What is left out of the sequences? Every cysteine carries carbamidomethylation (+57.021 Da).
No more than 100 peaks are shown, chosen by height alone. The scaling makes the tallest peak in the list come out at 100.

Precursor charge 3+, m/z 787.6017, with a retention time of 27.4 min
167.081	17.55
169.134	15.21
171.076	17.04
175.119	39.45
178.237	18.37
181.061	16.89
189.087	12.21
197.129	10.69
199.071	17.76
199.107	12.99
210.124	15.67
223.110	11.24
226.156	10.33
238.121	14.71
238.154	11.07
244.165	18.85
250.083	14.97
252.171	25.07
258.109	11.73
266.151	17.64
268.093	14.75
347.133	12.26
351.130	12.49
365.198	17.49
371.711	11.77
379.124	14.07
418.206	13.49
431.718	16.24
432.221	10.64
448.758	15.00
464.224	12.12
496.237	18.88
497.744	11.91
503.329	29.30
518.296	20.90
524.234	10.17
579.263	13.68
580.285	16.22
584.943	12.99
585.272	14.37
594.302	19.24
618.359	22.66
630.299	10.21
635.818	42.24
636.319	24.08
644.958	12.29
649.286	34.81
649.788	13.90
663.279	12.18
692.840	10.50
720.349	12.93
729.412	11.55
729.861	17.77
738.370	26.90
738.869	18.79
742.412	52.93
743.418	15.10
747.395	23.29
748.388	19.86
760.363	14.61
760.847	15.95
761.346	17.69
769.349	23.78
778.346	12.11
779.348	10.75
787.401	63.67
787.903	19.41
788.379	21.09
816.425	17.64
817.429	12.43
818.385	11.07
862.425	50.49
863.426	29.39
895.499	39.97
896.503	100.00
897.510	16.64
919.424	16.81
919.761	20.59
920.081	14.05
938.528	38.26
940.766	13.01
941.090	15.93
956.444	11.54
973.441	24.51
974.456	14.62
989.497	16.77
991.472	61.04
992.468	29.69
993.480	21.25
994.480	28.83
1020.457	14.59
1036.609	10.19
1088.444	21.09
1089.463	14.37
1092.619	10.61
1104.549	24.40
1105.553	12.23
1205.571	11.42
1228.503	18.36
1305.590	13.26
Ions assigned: [(175.119, "y1"), (199.071, "b2-H3PO4"), (252.171, "y4++"), (365.198, "y6-H2O++"), (431.718, "y7++"), (432.221, "y7++ isotope"), (496.237, "y8++"), (503.329, "y4"), (594.302, "y10-H3PO4++"), (618.359, "y5"), (747.395, "y6"), (862.425, "y7"), (863.426, "y7 isotope"), (991.472, "y8"), (992.468, "y8 isotope"), (993.480, "y8 2nd isotope"), (1104.549, "y9"), (1105.553, "y9 isotope")]
Best hit: ES[+79.9663]S[+79.9663]ES[+79.9663]TNTT[+79.9663]IEDEDTKVR
Chance of being right: 0.25
Close rivals: ES[+79.9663]S[+79.9663]EST[+79.9663]NTT[+79.9663]IEDEDTKVR (0.20); ES[+79.9663]SES[+79.9663]T[+79.9663]NTT[+79.9663]IEDEDTKVR (0.10); ES[+79.9663]S[+79.9663]ES[+79.9663]T[+79.9663]NTTIEDEDTKVR (0.10)
Measured neutral mass: 2359.783 Da

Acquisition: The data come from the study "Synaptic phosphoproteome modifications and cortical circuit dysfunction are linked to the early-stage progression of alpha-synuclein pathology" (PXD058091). The sample analysed here came from Mus musculus. The sample: strain: C57; material: sensorimotor cortex homogenate; treatment: monomeric alpha-synuclein (control); time: 3 months post-injection; extract: phosphopeptide enrichment (PolyMAC). Protein cleavage by trypsin. Peptides were fragmented with HCD and the spectra were recorded on Orbitrap Fusion Lumos.